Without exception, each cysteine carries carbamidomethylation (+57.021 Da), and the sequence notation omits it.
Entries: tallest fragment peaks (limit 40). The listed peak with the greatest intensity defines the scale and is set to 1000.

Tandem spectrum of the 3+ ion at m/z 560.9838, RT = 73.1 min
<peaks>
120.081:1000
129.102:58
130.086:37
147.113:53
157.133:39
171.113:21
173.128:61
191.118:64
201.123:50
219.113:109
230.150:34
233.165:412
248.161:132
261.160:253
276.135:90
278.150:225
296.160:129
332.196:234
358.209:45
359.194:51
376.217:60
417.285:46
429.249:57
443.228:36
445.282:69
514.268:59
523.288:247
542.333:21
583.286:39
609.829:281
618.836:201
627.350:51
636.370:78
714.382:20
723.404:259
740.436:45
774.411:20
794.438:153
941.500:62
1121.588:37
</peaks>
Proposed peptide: IFAIPPTFASIFQTK
Estimated probability: 0.99
Calculated mass: 1679.9287 Da | Mass error: +0.5 ppm | Explained intensity: 96% | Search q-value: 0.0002 | Measured neutral mass: 1679.930 Da | Order taken from the database: I1-F2, P6-T7
Fragment annotation: y1 at 147.113; y2 at 248.161; y3 at 376.217; y4 at 523.288; y5 at 636.370; y6 at 723.404; y7 at 794.438; y8 at 941.500; y11^2+ at 618.836; b2 at 261.160; b3 at 332.196; b4 at 445.282; b5 at 542.333; b7 at 740.436; y1-H2O at 129.102; y1-NH3 at 130.086; y2-H2O at 230.150; y3-H2O at 358.209; y3-NH3 at 359.194; y10-H2O at 1121.588; y11-H2O^2+ at 609.829; a2 at 233.165; a4 at 417.285; internal SI-CO at 173.128; internal FA-CO at 191.118; internal SI at 201.123; internal FA at 219.113; internal FQ at 276.135; internal PPT-H2O at 278.150; internal PPT at 296.160; internal FAIP at 429.249; internal PPTF at 443.228; internal PPTFA at 514.268; imm(F) at 120.081

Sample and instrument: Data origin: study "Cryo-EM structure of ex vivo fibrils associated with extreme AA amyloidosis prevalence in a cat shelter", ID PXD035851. The sample originates from Felis catus. AA amyloid fibrils were extracted post-mortem from the kidney of a domestic short hair cat that died of renal failure in a shelter with high AA amyloidosis prevalence. The fibril extract was analysed by cryo-EM for structure and by LC-MS/MS to identify the fibril protein (serum amyloid A). There is a single proteomics run and no comparison groups. Kidney amyloid fibrils extracted by collagenase digestion, Tris-EDTA homogenisation and water extraction; urea/DTT solubilised, alkylated, trypsin digested, C18 cleanup; nanoLC C18 70 min gradient, Q Exactive positive mode, top-10 HCD DDA. The peptides result from digestion with trypsin. Spectra were recorded on Q Exactive using HCD fragmentation.